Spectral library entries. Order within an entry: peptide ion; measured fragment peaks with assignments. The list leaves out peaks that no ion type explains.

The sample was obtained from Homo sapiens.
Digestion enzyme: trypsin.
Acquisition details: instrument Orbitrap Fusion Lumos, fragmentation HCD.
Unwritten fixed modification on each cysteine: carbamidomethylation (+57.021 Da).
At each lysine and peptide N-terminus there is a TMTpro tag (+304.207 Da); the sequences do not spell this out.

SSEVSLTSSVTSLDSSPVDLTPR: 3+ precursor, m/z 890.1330
173.128	18	internal SL-28
175.119	18	y1
197.128	9	internal PV
201.123	15	internal SL
255.145	11	y2-17
272.172	58	y2
284.160	31	internal SPV
288.155	7	internal SVT
302.171	9	internal SLT
312.155	20	internal PVD
316.150	6	internal SEV
373.219	46	y3
399.188	12	internal SPVD
417.198	7	internal TSLD
425.237	14	internal PVDL
486.304	54	y4
601.331	13	y5
608.322	46	b3
679.394	7	a4
707.390	70	b4
776.411	62	b5-18
794.422	83	b5
797.451	79	y7
879.511	7	a6
884.483	40	y8
907.506	60	b6
971.515	81	y9
990.543	8	b7-18
1008.553	31	b7
1068.532	7	y10-18
1069.530	8	y10-18+i
1077.574	13	b8-18
1086.542	100	y10
1095.585	11	b8
1164.606	41	b9-18
1182.616	13	b9
1199.626	40	y11
1263.676	16	b10-18
1281.686	7	b10
1286.659	42	y12
1387.706	74	y13
1388.708	79	y13+i
1486.774	10	y14
Confidence in the match: secure

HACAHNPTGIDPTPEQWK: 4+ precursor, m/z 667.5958
110.071	5	imm. H
159.092	18	imm. W
171.113	12	internal GI
181.097	4	internal PT-18
199.108	32	internal PT
227.103	40	internal PE
240.098	3	internal EQ-18
252.109	3	internal HN
256.129	3	internal PTG
258.109	3	internal EQ
305.215	7	tag ion
310.690	11	y2-17^2
319.203	3	y2^2
355.161	37	internal PEQ
383.233	6	y3^2
417.539	4	b9^3
425.205	6	internal PTPE
441.223	15	b5^2
442.274	8	b1
451.321	100	y1
484.242	34	internal PTGID
487.275	7	y5-18^2
487.769	11	y5-17^2
493.577	9	b11^3
496.281	34	y5^2
498.244	66	b6^2
513.311	7	b2
541.240	3	internal PEQW
546.771	9	b7^2
588.289	9	b8-18^2
597.295	10	b8^2
616.800	8	b9-18^2
625.805	33	b9^2
637.400	85	y2
673.342	8	b3
682.346	30	b10^2
716.382	4	a4
730.854	6	b11-18^2
731.351	9	b11-17^2
731.849	10	b11-17^2+i
739.860	100	b11^2
744.378	17	b4
747.446	4	y3-18
748.432	21	y3-17
765.458	27	y3
788.387	3	b12^2
788.889	6	b12^2+i
829.905	22	b13-18^2
830.407	27	b13-18^2+i
838.911	13	b13^2
853.443	6	a5
876.489	7	y4-18
881.437	23	b5
894.501	11	y4
967.486	4	a6
991.552	17	y5
995.480	46	b6
1363.681	3	b10
1478.709	5	b11
Confidence in the match: secure

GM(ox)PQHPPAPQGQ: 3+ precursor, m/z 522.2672
110.072	9	imm. H
147.077	24	y1
167.118	2	internal PP-28
169.097	2	internal PA
186.087	4	y2-18
187.071	30	y2-17
195.113	6	internal PP
198.124	3	internal PQ-28
204.098	30	y2
226.119	16	internal PQ
235.119	3	internal HP
266.150	28	internal PPA
283.140	7	internal PQG
305.215	1	tag ion
314.146	3	y3-18
315.130	2	y3-17
332.157	1	y3
362.236	7	b1
363.203	2	internal PPAP
394.209	2	internal PAPQ
403.209	3	internal HPPA
412.183	9	y4-17
427.220	2	b5-18^2
429.210	7	y4
436.225	27	b5^2
445.274	5	b2-64
484.751	19	b6^2
491.262	23	b2-18
509.272	13	b2
533.278	2	b7^2
548.283	7	internal PPAPQG
559.791	2	b8-18^2
560.284	2	b8-17^2
568.796	100	b8^2
628.320	3	internal PQHPPA
670.385	13	b4-64
681.352	10	b10^2
706.389	3	a4
709.863	4	b11^2
734.384	15	b4
807.444	28	b5-64
843.447	11	a5
853.431	2	b5-18
871.442	32	b5
Confidence in the match: secure

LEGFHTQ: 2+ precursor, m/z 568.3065
110.071	100	imm. H
120.081	11	imm. F
147.077	10	y1
230.114	3	y2-18
231.098	4	y2-17
248.124	23	y2
305.214	6	tag ion
367.173	20	y3-18
385.183	12	y3
390.304	4	a1
418.299	11	b1
444.749	8	b5^2
495.275	4	b6^2
547.342	11	b2
571.262	3	y5-18
604.363	30	b3
723.437	23	a4
751.431	55	b4
Confidence in the match: secure

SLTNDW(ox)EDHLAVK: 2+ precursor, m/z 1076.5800
110.071	6	imm. H
305.214	9	tag ion
392.246	21	b1
451.320	53	y1
505.330	11	b2
550.389	26	y2
606.379	9	b3
621.426	52	y3
650.355	8	y8-18^2
700.824	3	b9-18^2
709.829	12	b9^2
720.422	7	b4
734.509	23	y4
766.371	6	b10^2
766.871	6	b10^2+i
801.890	11	b11^2
817.437	3	b5-18
835.448	100	b5
851.421	3	b12^2
871.568	43	y5
986.596	9	y6
1037.524	7	b6
1067.576	20	parent-18^2
1115.640	5	y7
1138.563	4	a7
1166.564	12	b7
1263.579	7	b8-18
1281.590	45	b8
1299.700	50	y8-18
1317.714	16	y8
1390.654	10	a9
1400.645	6	b9-18
1418.651	33	b9
1432.744	4	y9
1503.735	6	a10
1513.715	4	b10-18
1531.736	17	b10
1546.787	3	y10
1602.772	21	b11
1647.829	4	y11
1701.839	12	b12
Confidence in the match: probable

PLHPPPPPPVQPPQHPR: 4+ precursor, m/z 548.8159
110.071	5	imm. H
167.118	2	internal PP-28
175.119	2	y1
195.113	3	internal PP
226.118	2	internal QP
272.172	8	y2
292.165	2	internal PPP
294.181	3	internal PPV
305.214	3	tag ion
317.675	8	y5^2
323.171	2	internal QPP
325.187	3	internal PVQ
326.709	15	b3^2
332.171	1	internal HPP
363.177	2	internal PQH
366.201	27	y6^2
375.235	24	b4^2
389.218	5	internal PPPP
391.234	3	internal PPPV
409.231	6	y3
421.719	2	y7-17^2
422.240	3	internal PPVQ
423.762	100	b5^2
460.230	5	internal PPQH
472.288	14	b6^2
486.271	1	internal PPPPP
487.357	4	a2
488.287	8	internal PPPPV
515.352	17	b2
519.292	2	internal PPPVQ
520.815	6	b7^2
537.289	4	y4
569.341	6	b8^2
576.817	4	y10^2
585.340	3	internal PPPPPV
616.345	3	internal PPPPVQ
617.315	2	y5-17
617.868	3	b9^2
624.416	13	a3
625.344	3	y11^2
634.342	29	y5
652.411	35	b3
667.401	7	b10^2
667.903	8	b10^2+i
673.870	3	y12^2
714.369	4	y6-17
731.395	74	y6
749.464	2	b4
842.427	10	y7-17
859.453	11	y7
958.521	3	y8
1038.547	2	y9-17
1055.573	3	y9
1056.578	3	y9+i
1152.627	2	y10
Confidence in the match: secure